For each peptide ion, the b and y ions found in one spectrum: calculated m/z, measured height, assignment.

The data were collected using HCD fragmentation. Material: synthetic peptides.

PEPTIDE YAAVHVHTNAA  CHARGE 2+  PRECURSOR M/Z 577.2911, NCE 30
161.092 13 y2
235.108 97 b2
275.135 6 y3
306.145 100 b3
375.188 13 y7^2
376.183 9 y4
389.703 10 b7^2
405.213 13 b4
424.722 12 y8^2
440.227 16 b8^2
460.241 31 y9^2
497.249 94 b9^2
513.242 35 y5
532.767 75 b10^2
542.272 36 b5
612.310 19 y6
641.341 20 b6
749.369 57 y7
778.399 18 b7
848.437 28 y8
879.447 7 b8
919.474 55 y9
993.490 6 b9

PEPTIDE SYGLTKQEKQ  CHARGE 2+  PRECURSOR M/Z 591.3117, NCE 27
147.076 83 y1
251.103 38 b2
275.171 17 y2
308.124 59 b3
381.211 3 y6^2
404.214 8 y3
421.208 10 b4
437.753 8 y7^2
466.264 86 y8^2
518.277 16 b9^2
522.256 9 b5
532.273 11 y4
547.796 24 y9^2
650.351 4 b6
660.367 27 y5
761.415 71 y6
778.409 15 b7
874.499 13 y7
907.452 47 b8
931.521 100 y8
1035.547 55 b9

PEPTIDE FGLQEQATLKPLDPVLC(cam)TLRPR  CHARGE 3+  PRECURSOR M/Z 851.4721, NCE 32
175.119 2 y1
205.097 8 b2
272.172 5 y2
318.181 8 b3
446.240 8 b4
458.263 3 y7^2
556.324 100 y9^2
575.282 7 b5
613.837 2 y10^2
718.906 38 y12^2
721.388 1 b13^2
774.378 3 b7
782.953 19 y13^2
802.435 8 y6
839.495 16 y14^2
875.426 2 b8
890.019 26 y15^2
915.519 2 y7
925.538 31 y16^2
988.510 2 b9
989.567 20 y17^2
1054.088 20 y18^2
1111.641 28 y9
1116.605 1 b10
1118.118 6 y19^2
1436.804 3 y12
1441.769 6 b13

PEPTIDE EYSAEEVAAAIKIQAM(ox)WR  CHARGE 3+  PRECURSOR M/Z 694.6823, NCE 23
293.113 27 b2
474.758 18 y7^2
531.300 18 y8^2
566.818 18 y9^2
602.337 36 y10^2
637.856 100 y11^2
687.390 73 y12^2
751.911 82 y13^2
816.432 91 y14^2
820.413 9 y6
851.951 27 y15^2
895.467 100 y16^2
1061.592 9 y8

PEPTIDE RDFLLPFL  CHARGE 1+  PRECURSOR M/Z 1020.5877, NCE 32
272.135 62 b2
279.170 20 y2
376.223 89 y3
419.204 14 b3
489.307 20 y4
532.288 39 b4
645.372 100 b5
742.425 4 b6
889.493 28 b7

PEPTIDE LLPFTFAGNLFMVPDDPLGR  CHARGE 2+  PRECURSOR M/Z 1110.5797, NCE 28
175.119 6 y1
227.175 6 b2
232.140 2 y2
324.228 2 b3
442.277 46 y4
557.304 14 y5
572.344 2 b5
672.331 2 y6
719.413 4 b6
751.377 1 y14^2
769.384 100 y7
790.450 4 b7
868.452 23 y8
961.514 4 b9
997.496 31 y18^2
999.493 21 y9
1074.598 5 b10
1146.561 29 y10
1259.645 10 y11
1373.688 6 y12
1430.710 19 y13
1451.776 3 b13
1501.747 9 y14
1648.815 5 y15

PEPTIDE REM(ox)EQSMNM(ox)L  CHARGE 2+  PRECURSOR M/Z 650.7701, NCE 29
279.137 41 y2
286.151 3 b2
389.163 8 b6^2
393.180 25 y3
433.186 8 b3
454.684 2 b7^2
511.705 20 b8^2
524.221 5 y4
562.229 16 b4
585.223 100 b9^2
611.253 7 y5
690.288 53 b5
777.320 45 b6
908.360 75 b7
1022.403 82 b8
1169.438 14 b9

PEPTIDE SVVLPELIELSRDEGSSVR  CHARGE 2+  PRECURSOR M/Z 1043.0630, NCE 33
175.119 60 y1
187.108 40 b2
286.176 100 b3
505.273 40 y5
634.315 80 y6
730.889 40 y13^2
843.936 60 y15^2
1451.810 40 b13

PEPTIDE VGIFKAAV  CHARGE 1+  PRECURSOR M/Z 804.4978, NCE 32
157.097 5 b2
270.181 82 b3
388.255 47 y4
417.250 27 b4
535.324 23 y5
545.345 19 b5
616.382 100 b6
687.419 49 b7
705.429 8 y7

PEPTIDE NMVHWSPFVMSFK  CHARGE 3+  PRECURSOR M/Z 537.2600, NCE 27
147.113 12 y1
246.091 12 b2
256.630 3 y4^2
294.181 9 y2
306.165 8 y5^2
334.652 2 b5^2
345.159 3 b3
378.168 10 b6^2
381.213 27 y3
426.695 10 b7^2
428.225 66 y7^2
482.218 10 b4
500.229 2 b8^2
512.254 81 y4
611.322 100 y5
633.310 20 y10^2
668.297 9 b5
682.845 47 y11^2
748.365 21 y12^2
755.329 44 b6
758.391 37 y6
855.443 56 y7
942.475 13 y8
999.451 23 b8
1098.519 2 b9
1128.555 24 y9

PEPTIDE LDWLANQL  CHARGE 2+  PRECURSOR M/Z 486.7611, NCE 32
132.102 100 y1
229.118 29 b2
260.160 13 y2
374.203 3 y3
713.362 72 b6
744.404 5 y6
841.420 24 b7
859.431 7 y7